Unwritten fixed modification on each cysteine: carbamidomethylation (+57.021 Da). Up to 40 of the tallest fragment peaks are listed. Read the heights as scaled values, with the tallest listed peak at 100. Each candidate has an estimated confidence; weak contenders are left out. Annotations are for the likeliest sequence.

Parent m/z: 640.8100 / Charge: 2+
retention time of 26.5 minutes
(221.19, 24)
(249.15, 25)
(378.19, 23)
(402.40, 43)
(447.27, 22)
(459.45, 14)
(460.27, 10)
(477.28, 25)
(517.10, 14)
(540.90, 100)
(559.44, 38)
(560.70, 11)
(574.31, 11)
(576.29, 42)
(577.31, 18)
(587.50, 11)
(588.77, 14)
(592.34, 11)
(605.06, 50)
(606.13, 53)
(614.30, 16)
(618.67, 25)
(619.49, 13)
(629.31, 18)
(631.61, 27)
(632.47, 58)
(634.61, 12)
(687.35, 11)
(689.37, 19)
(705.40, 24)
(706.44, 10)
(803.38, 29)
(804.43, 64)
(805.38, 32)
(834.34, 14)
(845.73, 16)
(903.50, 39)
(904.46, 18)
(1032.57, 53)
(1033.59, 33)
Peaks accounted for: y7 at 804.43 | y9 at 1032.57 | y5 at 576.29 | y8 at 903.50 | y9 isotope at 1033.59 | y7 isotope at 805.38 | b2 at 249.15 | b4 at 477.28 | b6 at 705.40 | a2 at 221.19 | b3 at 378.19 | y4 at 447.27 | y6 at 689.37 | y8 isotope at 904.46 | y5 isotope at 577.31 | b7 at 834.34 | b6-H2O at 687.35 | b5-H2O at 574.31 | b5 at 592.34 | b6 isotope at 706.44
Best match: TFEVDIENSAR
Posterior probability: 99%
Mods: none; Formula: C54H85N15O21; Calculated mass: 1279.6044 Da; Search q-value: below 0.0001; Protein: Indole-3-glycerol phosphate synthase (trpC, A0A6N3G8Z9); Organism: Eubacterium limosum; Measured neutral mass: 1279.605 Da; Order not shown by the fragments: T1-F2, N8-R11

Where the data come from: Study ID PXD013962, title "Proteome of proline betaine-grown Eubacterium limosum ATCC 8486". The specimen is from Eubacterium limosum. The protease used was trypsin. The spectra were recorded on Orbitrap Fusion. Fragments were measured at unit resolution, so match them within 0.5 m/z.